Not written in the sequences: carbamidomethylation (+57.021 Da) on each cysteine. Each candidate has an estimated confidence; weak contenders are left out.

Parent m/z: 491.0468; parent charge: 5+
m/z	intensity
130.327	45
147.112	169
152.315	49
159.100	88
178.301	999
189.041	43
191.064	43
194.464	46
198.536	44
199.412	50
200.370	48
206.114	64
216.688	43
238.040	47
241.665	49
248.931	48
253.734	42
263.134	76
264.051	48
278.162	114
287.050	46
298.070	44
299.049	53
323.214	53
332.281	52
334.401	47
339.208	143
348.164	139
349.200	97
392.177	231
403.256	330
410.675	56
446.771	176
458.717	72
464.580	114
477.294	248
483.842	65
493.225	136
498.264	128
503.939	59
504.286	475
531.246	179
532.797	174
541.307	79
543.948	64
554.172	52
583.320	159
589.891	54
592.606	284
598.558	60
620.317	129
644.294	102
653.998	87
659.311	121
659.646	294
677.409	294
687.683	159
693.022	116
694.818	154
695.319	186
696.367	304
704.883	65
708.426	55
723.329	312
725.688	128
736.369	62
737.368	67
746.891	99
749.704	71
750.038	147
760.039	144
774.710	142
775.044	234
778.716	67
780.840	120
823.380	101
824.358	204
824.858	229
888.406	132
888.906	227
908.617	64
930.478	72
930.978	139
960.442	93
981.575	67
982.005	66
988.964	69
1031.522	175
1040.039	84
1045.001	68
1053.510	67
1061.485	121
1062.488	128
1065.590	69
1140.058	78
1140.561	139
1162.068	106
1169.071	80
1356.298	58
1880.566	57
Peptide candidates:
1. TSGETTQTHTEPTGDSKSIKAFK (0.98)
Modified residues: none | Theoretical neutral mass: 2450.1925 Da | Matched intensity: 61% | Backbone bonds with an ion: 19 of 22 | Protein: Proliferation marker protein Ki-67 (MKI67, P46013) | Position in protein: 2504-2526 | Taxon: Homo sapiens | Neutral mass: 2450.198 Da
Identified fragments: {"z9++": 504.286, "z7++": 403.256, "c14++": 723.329, "z13++": 696.367, "z6+": 677.409, "c17+++": 592.606, "z4+": 477.294, "c22+++ 13C": 775.044, "c4+": 392.177, "c16++ 13C": 824.858, "c17++ 13C": 888.906, "c16++": 824.358, "c13++ 13C": 695.319, "c10++": 531.246, "z8++": 446.771, "z10++": 532.797, "y1+": 147.112, "z19+++": 687.683, "z11++": 583.320, "c13++": 694.818, "z21+++ 13C": 750.038, "z6++": 339.208, "c22+++": 774.710, "c5+": 493.225, "c17++": 888.406, "z17+++": 620.317, "c10+ 13C": 1062.488, "c21+++": 725.688, "z14+++": 498.264, "c19+++": 659.311, "c10+": 1061.485, "c15++": 780.840, "z13+++": 464.580, "z2+": 278.162, "c12++": 644.294, "c8+": 823.380, "z14++": 746.891, "z3+": 349.200, "c9+": 960.442, "z18+++": 653.998, "c3+": 263.134, "z21+++": 749.704, "z10+H+": 1065.590, "z22+++": 778.716, "c2+": 206.114, "z15+++": 543.948}

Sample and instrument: Biological source: Homo sapiens. Recorded for this sample: strain: U2OS; material: cells; genotype: HPF1 knockout; treatment: hydrogen peroxide; dose: 2 mM; time: 10 min; extract: nuclear soluble fraction, mono-ADP-ribose peptide enrichment. Cleaved with trypsin. Fragmentation by ETD; spectra measured on Orbitrap Fusion Lumos.